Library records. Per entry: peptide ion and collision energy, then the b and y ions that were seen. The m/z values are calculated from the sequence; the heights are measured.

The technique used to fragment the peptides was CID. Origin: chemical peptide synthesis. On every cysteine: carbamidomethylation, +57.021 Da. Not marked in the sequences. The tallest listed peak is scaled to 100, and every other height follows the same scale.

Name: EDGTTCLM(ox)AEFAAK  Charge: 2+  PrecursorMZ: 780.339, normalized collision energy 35
- 289.187 18 y3+
- 403.146 5 b4+
- 436.255 44 y4+
- 448.731 11 y8++
- 504.194 5 b5+
- 528.746 9 y9++
- 565.298 37 y5+
- 579.270 25 y10++
- 629.794 9 y11++
- 636.335 60 y6+
- 658.305 32 y12++
- 664.224 9 b6+
- 715.818 9 y13++
- 896.455 75 y8+
- 924.344 11 b8+
- 995.381 7 b9+
- 1056.485 100 y9+
- 1124.423 11 b10+
- 1157.533 70 y10+
- 1258.581 2 y11+
- 1271.492 5 b11+
- 1315.602 5 y12+
- 1342.529 9 b12+
- 1413.566 9 b13+

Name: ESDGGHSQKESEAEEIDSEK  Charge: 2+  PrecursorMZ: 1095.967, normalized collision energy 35
- 363.187 17 y3+
- 478.214 15 y4+
- 528.223 1 b10++
- 583.211 4 b6+
- 591.298 13 y5+
- 670.243 3 b7+
- 697.320 1 y12++
- 720.341 12 y6+
- 798.301 10 b8+
- 849.384 5 y7+
- 857.364 2 b16++
- 873.395 4 y15++
- 901.906 3 y16++
- 914.877 3 b17++
- 920.421 17 y8+
- 926.396 4 b9+
- 930.416 100 y17++
- 958.393 4 b18++
- 987.930 17 y18++
- 1022.914 8 b19++
- 1031.446 40 y19++
- 1049.463 7 y9+
- 1055.439 6 b10+
- 1136.495 29 y10+
- 1142.471 6 b11+
- 1265.538 18 y11+
- 1271.513 10 b12+
- 1342.551 5 b13+
- 1393.633 16 y12+
- 1471.593 6 b14+
- 1521.692 3 y13+
- 1600.636 5 b15+
- 1608.724 14 y14+
- 1713.720 7 b16+
- 1828.747 12 b17+

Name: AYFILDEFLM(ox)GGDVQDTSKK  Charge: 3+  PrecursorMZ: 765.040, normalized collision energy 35
- 235.108 5 b2+
- 382.176 13 b3+
- 463.287 1 y4+
- 495.260 10 b4+
- 517.759 5 y10++
- 578.314 1 y5+
- 591.277 6 y11++
- 608.344 9 b5+
- 647.819 4 y12++
- 721.353 9 y13++
- 723.371 2 b6+
- 785.875 10 y14++
- 843.388 63 y15++
- 852.414 1 b7+
- 899.930 93 y16++
- 956.472 56 y17++
- 977.490 1 y9+
- 999.482 2 b8+
- 1030.006 100 y18++
- 1034.511 1 y10+
- 1112.566 1 b9+

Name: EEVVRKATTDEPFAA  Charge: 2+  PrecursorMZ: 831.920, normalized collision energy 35
- 259.092 4 b2+
- 308.160 4 y3+
- 358.161 8 b3+
- 405.213 45 y4+
- 406.735 6 b7++
- 457.229 4 b4+
- 534.256 24 y5+
- 565.296 10 b10++
- 603.809 4 y11++
- 613.330 24 b5+
- 629.817 35 b11++
- 649.283 6 y6+
- 653.344 12 y12++
- 678.344 10 b12++
- 702.878 27 y13++
- 741.425 22 b6+
- 750.330 6 y7+
- 751.878 24 b13++
- 767.399 29 y14++
- 787.396 94 b14++
- 812.462 31 b7+
- 851.378 8 y8+
- 913.510 16 b8+
- 922.415 4 y9+
- 1014.558 10 b9+
- 1050.510 6 y10+
- 1129.585 98 b10+
- 1206.611 6 y11+
- 1258.627 100 b11+

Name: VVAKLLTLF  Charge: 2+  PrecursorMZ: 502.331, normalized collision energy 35
- 166.086 18 y1+
- 199.144 25 b2+
- 199.642 3 b4++
- 270.181 3 b3+
- 279.170 15 y2+
- 380.218 23 y3+
- 398.276 3 b4+
- 419.792 11 b8++
- 452.797 7 y8++
- 493.302 49 y4+
- 511.360 4 b5+
- 606.386 3 y5+
- 624.444 49 b6+
- 725.492 28 b7+
- 734.481 8 y6+
- 805.518 100 y7+
- 838.576 74 b8+
- 904.587 4 y8+

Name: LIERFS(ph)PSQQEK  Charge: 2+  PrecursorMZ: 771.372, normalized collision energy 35
- 227.175 2 b2+
- 276.155 4 y2+
- 356.218 4 b3+
- 358.682 1 y6++
- 404.214 7 y3+
- 413.697 3 b6++
- 442.181 1 y7++
- 512.319 27 b4+
- 532.273 7 y4+
- 569.768 3 b9++
- 593.766 11 y9++
- 619.305 3 y5+
- 633.798 2 b10++
- 658.288 11 y10++
- 659.388 16 b5+
- 698.319 15 b11++
- 714.830 14 y11++
- 716.357 100 y6+
- 826.386 7 b6+
- 883.356 6 y7+
- 923.439 1 b7+
- 1010.471 2 b8+
- 1030.424 5 y8+
- 1138.529 7 b9+
- 1186.525 2 y9+
- 1266.588 9 b10+
- 1315.568 6 y10+
- 1395.630 8 b11+

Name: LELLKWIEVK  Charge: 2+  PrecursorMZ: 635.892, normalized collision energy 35
- 243.134 44 b2+
- 246.181 48 y2+
- 356.218 46 b3+
- 375.224 7 y3+
- 401.745 7 y6++
- 458.287 4 y7++
- 469.302 14 b4+
- 488.308 14 y4+
- 513.305 2 b8++
- 514.829 100 y8++
- 579.350 24 y9++
- 597.397 7 b5+
- 674.387 80 y5+
- 783.476 24 b6+
- 802.482 75 y6+
- 896.560 16 b7+
- 915.566 43 y7+
- 1025.603 97 b8+
- 1028.650 38 y8+
- 1124.671 30 b9+
- 1157.693 2 y9+

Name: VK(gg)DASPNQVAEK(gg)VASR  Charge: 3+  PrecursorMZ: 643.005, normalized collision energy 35
- 229.124 1 b3++
- 262.151 28 y2+
- 264.642 1 b4++
- 308.158 2 b5++
- 333.188 30 y3+
- 337.701 5 y5++
- 342.214 17 b2+
- 356.685 5 b6++
- 402.222 4 y6++
- 413.706 17 b7++
- 432.257 38 y4+
- 437.741 22 y7++
- 457.241 13 b3+
- 477.736 54 b8++
- 487.275 15 y8++
- 527.270 27 b9++
- 528.278 11 b4+
- 551.304 5 y9++
- 562.788 7 b10++
- 608.326 18 y10++
- 615.310 66 b5+
- 627.310 9 b11++
- 656.852 35 y11++
- 674.394 32 y5+
- 700.368 22 y12++
- 712.362 16 b6+
- 735.887 26 y13++
- 748.379 26 b12++
- 793.400 79 y14++
- 797.913 13 b13++
- 803.437 44 y6+
- 826.405 7 b7+
- 833.431 33 b14++
- 874.474 100 y7+
- 876.947 17 b15++
- 914.469 3 y15++
- 954.464 19 b8+
- 973.543 24 y8+
- 1053.532 21 b9+
- 1101.601 2 y9+
- 1124.569 4 b10+
- 1253.612 5 b11+

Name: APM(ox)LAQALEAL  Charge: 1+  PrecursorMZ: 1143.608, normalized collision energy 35
- 429.217 9 b4+
- 500.254 6 b5+
- 628.312 15 b6+
- 644.361 4 y6+
- 699.349 19 b7+
- 715.398 1 y7+
- 812.433 32 b8+
- 828.483 5 y8+
- 941.476 71 b9+
- 975.518 2 y9+
- 1012.513 100 b10+

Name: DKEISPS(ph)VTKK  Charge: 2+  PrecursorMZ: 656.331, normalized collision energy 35
- 244.129 10 b2+
- 275.208 2 y2+
- 373.172 14 b3+
- 376.255 6 y3+
- 468.707 5 b8++
- 470.249 1 y8++
- 475.324 4 y4+
- 486.256 28 b4+
- 534.770 3 y9++
- 573.288 17 b5+
- 583.279 2 b10++
- 598.818 100 y10++
- 642.322 9 y5+
- 670.341 1 b6+
- 739.375 19 y6+
- 826.407 25 y7+
- 936.407 3 b8+
- 939.491 13 y8+
- 1068.534 10 y9+
- 1165.550 8 b10+

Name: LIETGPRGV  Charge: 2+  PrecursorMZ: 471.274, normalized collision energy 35
- 227.175 40 b2+
- 243.145 3 y5++
- 356.218 14 b3+
- 358.190 6 y7++
- 384.224 1 b7++
- 412.735 3 b8++
- 414.732 3 y8++
- 428.262 19 y4+
- 457.266 11 b4+
- 485.283 26 y5+
- 514.287 7 b5+
- 586.331 39 y6+
- 715.373 100 y7+
- 767.441 2 b7+
- 828.457 2 y8+

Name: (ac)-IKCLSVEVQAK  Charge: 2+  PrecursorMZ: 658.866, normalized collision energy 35
- 218.150 2 y2+
- 284.197 3 b2+
- 346.208 5 y3+
- 372.210 1 b6++
- 380.714 1 y7++
- 436.731 1 b7++
- 437.256 2 y8++
- 444.228 8 b3+
- 445.277 16 y4+
- 486.265 3 b8++
- 517.271 6 y9++
- 557.312 11 b4+
- 574.320 22 y5+
- 581.318 100 y10++
- 585.813 9 b10++
- 644.344 13 b5+
- 673.388 12 y6+
- 743.412 5 b6+
- 760.420 45 y7+
- 872.455 5 b7+
- 873.504 38 y8+
- 971.523 3 b8+
- 1033.535 54 y9+
- 1099.582 2 b9+
- 1161.630 2 y10+
- 1170.619 5 b10+